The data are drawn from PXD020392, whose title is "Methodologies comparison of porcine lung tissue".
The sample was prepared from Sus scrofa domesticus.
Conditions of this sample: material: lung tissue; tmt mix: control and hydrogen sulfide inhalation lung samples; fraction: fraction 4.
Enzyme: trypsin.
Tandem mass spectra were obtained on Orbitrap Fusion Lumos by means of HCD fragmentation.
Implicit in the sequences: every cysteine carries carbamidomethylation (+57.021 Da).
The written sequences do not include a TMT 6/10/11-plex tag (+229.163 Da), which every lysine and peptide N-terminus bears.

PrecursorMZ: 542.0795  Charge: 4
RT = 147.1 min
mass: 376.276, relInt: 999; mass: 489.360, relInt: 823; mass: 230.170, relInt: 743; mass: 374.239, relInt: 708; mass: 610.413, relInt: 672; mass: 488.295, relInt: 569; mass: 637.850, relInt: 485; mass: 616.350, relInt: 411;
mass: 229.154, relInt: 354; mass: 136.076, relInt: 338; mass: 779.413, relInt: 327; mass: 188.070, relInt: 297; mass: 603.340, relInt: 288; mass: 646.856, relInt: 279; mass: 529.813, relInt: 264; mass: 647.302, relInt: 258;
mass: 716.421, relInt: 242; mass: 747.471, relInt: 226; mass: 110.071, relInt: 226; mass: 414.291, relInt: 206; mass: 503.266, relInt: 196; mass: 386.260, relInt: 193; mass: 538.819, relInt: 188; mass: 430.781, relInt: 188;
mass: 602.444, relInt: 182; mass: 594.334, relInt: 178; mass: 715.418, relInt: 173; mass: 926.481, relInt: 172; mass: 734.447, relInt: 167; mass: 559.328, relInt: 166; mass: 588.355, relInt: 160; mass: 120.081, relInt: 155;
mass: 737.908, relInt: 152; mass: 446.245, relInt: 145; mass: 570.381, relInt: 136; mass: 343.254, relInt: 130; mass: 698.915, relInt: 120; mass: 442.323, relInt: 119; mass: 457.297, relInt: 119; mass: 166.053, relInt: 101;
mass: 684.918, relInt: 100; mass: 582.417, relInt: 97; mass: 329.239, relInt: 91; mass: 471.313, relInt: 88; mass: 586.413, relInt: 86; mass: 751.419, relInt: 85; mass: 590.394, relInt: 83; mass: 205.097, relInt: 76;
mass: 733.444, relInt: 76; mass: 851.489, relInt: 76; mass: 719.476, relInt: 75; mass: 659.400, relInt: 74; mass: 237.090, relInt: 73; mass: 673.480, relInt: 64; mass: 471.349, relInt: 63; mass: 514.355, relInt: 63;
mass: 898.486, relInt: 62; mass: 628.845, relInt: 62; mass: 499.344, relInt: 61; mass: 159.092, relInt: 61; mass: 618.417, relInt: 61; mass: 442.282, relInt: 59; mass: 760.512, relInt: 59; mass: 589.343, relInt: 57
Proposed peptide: IAPVHIDTESISALIK (99%)
Molecular formula: C93[13C]8H171N21[15N]2O28; Share of listed intensity explained: 58%; Precursor neutral mass: 2164.289 Da; Stretches of unproven order: P3-V4
Peak identities:
mass: 376.276, relInt: 999, ann: y1; mass: 489.360, relInt: 823, ann: y2; mass: 230.170, relInt: 743, ann: whole tag; mass: 374.239, relInt: 708, ann: b5(2+); mass: 610.413, relInt: 672, ann: b4; mass: 488.295, relInt: 569, ann: b7(2+); mass: 637.850, relInt: 485, ann: b10-H2O(2+); mass: 616.350, relInt: 411, ann: none;
mass: 229.154, relInt: 354, ann: none; mass: 136.076, relInt: 338, ann: none; mass: 779.413, relInt: 327, ann: none; mass: 188.070, relInt: 297, ann: none; mass: 603.340, relInt: 288, ann: b9(2+); mass: 646.856, relInt: 279, ann: b10(2+); mass: 529.813, relInt: 264, ann: b8-H2O(2+); mass: 647.302, relInt: 258, ann: none;
mass: 716.421, relInt: 242, ann: none; mass: 747.471, relInt: 226, ann: b5; mass: 110.071, relInt: 226, ann: immonium H; mass: 414.291, relInt: 206, ann: b2; mass: 503.266, relInt: 196, ann: none; mass: 386.260, relInt: 193, ann: none; mass: 538.819, relInt: 188, ann: b8(2+); mass: 430.781, relInt: 188, ann: b6(2+);
mass: 602.444, relInt: 182, ann: y3; mass: 594.334, relInt: 178, ann: b9-H2O(2+); mass: 715.418, relInt: 173, ann: none; mass: 926.481, relInt: 172, ann: none; mass: 734.447, relInt: 167, ann: none; mass: 559.328, relInt: 166, ann: none; mass: 588.355, relInt: 160, ann: none; mass: 120.081, relInt: 155, ann: none;
mass: 737.908, relInt: 152, ann: b12-H2O(2+); mass: 446.245, relInt: 145, ann: none; mass: 570.381, relInt: 136, ann: none; mass: 343.254, relInt: 130, ann: b1; mass: 698.915, relInt: 120, ann: none; mass: 442.323, relInt: 119, ann: none; mass: 457.297, relInt: 119, ann: none; mass: 166.053, relInt: 101, ann: none;
mass: 684.918, relInt: 100, ann: none; mass: 582.417, relInt: 97, ann: a4; mass: 329.239, relInt: 91, ann: none; mass: 471.313, relInt: 88, ann: none; mass: 586.413, relInt: 86, ann: none; mass: 751.419, relInt: 85, ann: none; mass: 590.394, relInt: 83, ann: none; mass: 205.097, relInt: 76, ann: none;
mass: 733.444, relInt: 76, ann: none; mass: 851.489, relInt: 76, ann: none; mass: 719.476, relInt: 75, ann: a5; mass: 659.400, relInt: 74, ann: none; mass: 237.090, relInt: 73, ann: none; mass: 673.480, relInt: 64, ann: y4; mass: 471.349, relInt: 63, ann: y2-H2O; mass: 514.355, relInt: 63, ann: none;
mass: 898.486, relInt: 62, ann: none; mass: 628.845, relInt: 62, ann: none; mass: 499.344, relInt: 61, ann: none; mass: 159.092, relInt: 61, ann: none; mass: 618.417, relInt: 61, ann: none; mass: 442.282, relInt: 59, ann: none; mass: 760.512, relInt: 59, ann: y5; mass: 589.343, relInt: 57, ann: none